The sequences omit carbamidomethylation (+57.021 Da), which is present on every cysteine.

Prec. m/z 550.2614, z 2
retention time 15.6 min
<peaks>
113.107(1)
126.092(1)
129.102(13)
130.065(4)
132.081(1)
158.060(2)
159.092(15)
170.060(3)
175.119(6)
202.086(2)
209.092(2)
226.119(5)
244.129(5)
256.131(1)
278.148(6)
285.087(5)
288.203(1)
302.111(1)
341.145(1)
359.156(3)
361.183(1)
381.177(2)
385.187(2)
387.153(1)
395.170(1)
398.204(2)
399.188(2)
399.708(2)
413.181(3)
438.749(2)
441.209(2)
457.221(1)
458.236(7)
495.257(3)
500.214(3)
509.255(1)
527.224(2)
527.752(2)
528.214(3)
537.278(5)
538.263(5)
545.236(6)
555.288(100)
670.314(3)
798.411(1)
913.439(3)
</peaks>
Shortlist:
1. WDKDPPGER, 99%
PTMs: none | Molecular formula: C48H70N14O16 | Monoisotopic mass: 1098.5094 Da | Mass error: -1.1 ppm | Cleavages seen: 7 of 8 | Measured neutral mass: 1098.508 Da
Fragment ions:
<peaks>
113.107(1) n/a
126.092(1) n/a
129.102(13) n/a
130.065(4) n/a
132.081(1) n/a
158.060(2) n/a
159.092(15) Imm-W
170.060(3) n/a
175.119(6) y1
202.086(2) n/a
209.092(2) n/a
226.119(5) n/a
244.129(5) internal DK
256.131(1) n/a
278.148(6) y5^2
285.087(5) n/a
288.203(1) n/a
302.111(1) b2
341.145(1) n/a
359.156(3) internal DKD
361.183(1) y3
381.177(2) internal PPGE
385.187(2) n/a
387.153(1) n/a
395.170(1) n/a
398.204(2) n/a
399.188(2) n/a
399.708(2) y7^2
413.181(3) b3-17
438.749(2) n/a
441.209(2) y4-17
457.221(1) y8^2
458.236(7) y4
495.257(3) n/a
500.214(3) n/a
509.255(1) n/a
527.224(2) b4-18
527.752(2) n/a
528.214(3) b4-17
537.278(5) y5-18
538.263(5) y5-17
545.236(6) b4
555.288(100) y5
670.314(3) y6
798.411(1) y7
913.439(3) y8
</peaks>

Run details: Recorded for this sample: run type: standard. The technique used to fragment the peptides was HCD. The sample consists of synthetic peptides.